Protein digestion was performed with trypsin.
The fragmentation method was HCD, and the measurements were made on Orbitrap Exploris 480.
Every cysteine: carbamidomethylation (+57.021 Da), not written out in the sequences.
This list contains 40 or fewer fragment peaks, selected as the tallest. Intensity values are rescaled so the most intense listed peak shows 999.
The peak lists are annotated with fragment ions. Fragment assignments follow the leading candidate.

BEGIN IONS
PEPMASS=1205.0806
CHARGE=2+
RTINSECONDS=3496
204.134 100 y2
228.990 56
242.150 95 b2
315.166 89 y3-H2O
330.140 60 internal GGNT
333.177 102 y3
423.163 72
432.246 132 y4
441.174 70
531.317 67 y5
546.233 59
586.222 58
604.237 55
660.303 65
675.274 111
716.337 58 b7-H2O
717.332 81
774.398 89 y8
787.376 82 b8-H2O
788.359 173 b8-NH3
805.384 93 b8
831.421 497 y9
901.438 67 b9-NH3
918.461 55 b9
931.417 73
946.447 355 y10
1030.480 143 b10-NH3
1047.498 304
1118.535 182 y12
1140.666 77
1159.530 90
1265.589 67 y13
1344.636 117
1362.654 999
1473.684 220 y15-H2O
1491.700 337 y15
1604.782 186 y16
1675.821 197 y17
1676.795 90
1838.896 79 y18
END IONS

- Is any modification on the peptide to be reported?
  None.

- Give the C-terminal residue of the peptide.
  It is lysine (K).

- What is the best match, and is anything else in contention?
  IQGGNTYAIEPFATDGGGEVVEGK (prob. 0.99)